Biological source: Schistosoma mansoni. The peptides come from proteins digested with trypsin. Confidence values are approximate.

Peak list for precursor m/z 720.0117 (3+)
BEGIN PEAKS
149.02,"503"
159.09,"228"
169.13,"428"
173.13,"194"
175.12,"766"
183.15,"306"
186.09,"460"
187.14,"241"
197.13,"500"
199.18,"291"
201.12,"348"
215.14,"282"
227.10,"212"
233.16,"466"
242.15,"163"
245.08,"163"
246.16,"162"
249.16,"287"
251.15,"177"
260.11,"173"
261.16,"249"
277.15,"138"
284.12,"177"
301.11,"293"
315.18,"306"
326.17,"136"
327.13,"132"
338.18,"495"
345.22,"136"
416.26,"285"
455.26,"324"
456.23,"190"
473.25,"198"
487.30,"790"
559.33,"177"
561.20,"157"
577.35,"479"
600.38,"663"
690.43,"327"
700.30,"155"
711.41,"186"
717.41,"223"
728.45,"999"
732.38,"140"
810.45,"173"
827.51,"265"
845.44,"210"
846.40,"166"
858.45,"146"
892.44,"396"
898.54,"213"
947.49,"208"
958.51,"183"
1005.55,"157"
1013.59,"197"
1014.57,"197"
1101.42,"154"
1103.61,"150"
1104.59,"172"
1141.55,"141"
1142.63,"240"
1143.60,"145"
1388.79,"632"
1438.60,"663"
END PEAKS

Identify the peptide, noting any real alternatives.
NADMEPVMQEDAVQIAAVAR (prob. 99%)

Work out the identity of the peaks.
728.45: y7; 487.30: y5; 175.12: y1; 600.38: y6; 186.09: b2; 301.11: b3; 416.26: y4; 827.51: y8; 1142.63: y11; 898.54: y9; 456.23: internal-PVMQ; 711.41: y7-NH3; 242.15: internal-AAV; 246.16: y2; 561.20: b5; 700.30: internal-PVMQED; 345.22: y3; 326.17: internal-EPV

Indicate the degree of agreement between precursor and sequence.
-2.9 ppm, based on a calculated m/z of 720.0138.

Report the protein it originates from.
Dynein light chain (A0A3Q0KUT2), residues 10 to 29; the same sequence is also encoded elsewhere (other genes: 1).

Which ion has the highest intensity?
Identity of m/z 728.45: y7 - the last 7 residues (QIAAVAR), charge 1+.

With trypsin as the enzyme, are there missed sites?
Count: 0.